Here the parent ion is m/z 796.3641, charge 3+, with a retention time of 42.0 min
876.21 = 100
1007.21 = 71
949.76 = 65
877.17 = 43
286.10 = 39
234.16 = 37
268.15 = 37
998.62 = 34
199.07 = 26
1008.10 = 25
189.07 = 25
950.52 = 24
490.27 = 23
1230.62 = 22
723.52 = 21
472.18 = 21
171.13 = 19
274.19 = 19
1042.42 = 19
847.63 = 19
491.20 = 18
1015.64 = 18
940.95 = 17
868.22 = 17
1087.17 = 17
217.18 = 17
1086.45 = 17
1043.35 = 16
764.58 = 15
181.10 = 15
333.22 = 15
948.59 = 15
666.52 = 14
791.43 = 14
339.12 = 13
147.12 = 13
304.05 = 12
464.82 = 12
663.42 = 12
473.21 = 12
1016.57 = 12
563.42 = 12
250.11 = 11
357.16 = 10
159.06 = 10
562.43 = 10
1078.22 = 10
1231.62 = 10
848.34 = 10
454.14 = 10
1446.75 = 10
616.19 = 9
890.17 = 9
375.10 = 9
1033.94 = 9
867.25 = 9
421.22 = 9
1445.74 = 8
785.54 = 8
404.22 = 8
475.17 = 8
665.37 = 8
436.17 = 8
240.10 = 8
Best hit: (+42.01)-SSSADFGTFNTSQSHQTASAVSK
Confidence: strong
Mods: acetylation on the N-terminus
Monoisotopic mass: 2386.0673 Da
Mass error: +1.3 ppm
Matched intensity: 60%
Bond coverage: 18 of 22
Source protein: Arf-GAP domain and FG repeat-containing protein 1 (AGFG1, P52594)
Precursor neutral mass: 2386.070 Da
Order not shown by the fragments: S1-S2, T8-F9, S12-Q13, A18-S19
Ion assignments: {"y17^2": 876.21, "y19^2": 1007.21, "y18^2": 949.76, "b3-H2O": 286.10, "y2": 234.16, "b2-H2O": 199.07, "a2": 189.07, "b5": 490.27, "y12": 1230.62, "y14^2": 723.52, "b5-H2O": 472.18, "y20^2": 1042.42, "y16^2": 847.63, "y10": 1015.64, "b2 or y2-NH3": 217.18, "y21^2": 1086.45, "y3": 333.22, "y13^2": 666.52, "y8": 791.43, "y1": 147.12, "b3": 304.05, "y9^2": 464.82, "y7": 663.42, "y10 13C": 1016.57, "y11-H2O^2": 563.42, "b4-H2O": 357.16, "y6": 562.43, "y12 13C": 1231.62, "y14 13C": 1446.75, "y12^2": 616.19, "b4": 375.10, "y14": 1445.74, "y4": 404.22}

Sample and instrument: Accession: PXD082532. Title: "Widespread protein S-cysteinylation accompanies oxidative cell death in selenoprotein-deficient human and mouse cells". Species in the dataset: Homo sapiens and Mus musculus. The study asks whether disrupting selenocysteine metabolism upstream of GPX4 drives oxidative cell death, measuring protein S-cysteinylation. PSTK-knockout human HT-1080 cells and Txnrd1-knockout mouse Pfa1 cells were treated with or without buthionine sulfoximine to deplete glutathione, in the presence of liproxstatin-1, and cysteinylated, NEM-capped and unmodified cysteines were quantified in the same run. Conditions of this sample: extract: in-gel tryptic digest. The peptides come from proteins digested with trypsin. The spectra come from Orbitrap Fusion Lumos, and fragmentation was by HCD. Fragment m/z values are accurate only to about 0.5.